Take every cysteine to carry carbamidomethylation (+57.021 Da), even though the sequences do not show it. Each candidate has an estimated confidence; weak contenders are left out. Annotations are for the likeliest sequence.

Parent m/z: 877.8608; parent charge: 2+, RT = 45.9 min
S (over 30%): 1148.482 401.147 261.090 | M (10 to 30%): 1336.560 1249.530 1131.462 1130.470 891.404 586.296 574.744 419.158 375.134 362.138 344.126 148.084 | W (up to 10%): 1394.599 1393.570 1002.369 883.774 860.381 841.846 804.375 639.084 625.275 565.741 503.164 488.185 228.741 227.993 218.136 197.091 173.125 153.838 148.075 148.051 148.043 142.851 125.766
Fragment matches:
m/z 197.091: b2-CH4SO+
m/z 261.090: b2+
m/z 344.126: b3-H2O+
m/z 362.138: b3+
m/z 401.147: b4-H2O+
m/z 419.158: b4+
m/z 488.185: b5-H2O+
m/z 565.741: y10-H2O++
m/z 574.744: y10++
m/z 586.296: y5+
m/z 625.275: y11++
m/z 804.375: y7+
m/z 891.404: y8+
m/z 1130.470: y10-H2O+
m/z 1131.462: y10-NH3+
m/z 1148.482: y10+
m/z 1249.530: y11+
m/z 1336.560: y12+
m/z 1393.570: y13+
Suggested sequence: (ac)-AM(ox)TGSTPCSSMSNHTK (confidence 99%)
Modifications: acetylation on the N-terminus and oxidation on M2
Chemical formula: C67H111N21O28S3
Monoisotopic mass: 1753.7070 Da
Share of listed intensity explained: 75%
Backbone bonds with an ion: 8 of 15
Organism: Homo sapiens

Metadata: The sample analysed here came from Homo sapiens. The sample: strain: HEK293T; material: cells; genotype: 3x-FLAG empty vector; treatment: anti-FLAG pull-down; extract: anti-FLAG immunoprecipitation. Proteolysis: trypsin. The peptide ions were fragmented by HCD; the mass spectrometer was Orbitrap Fusion.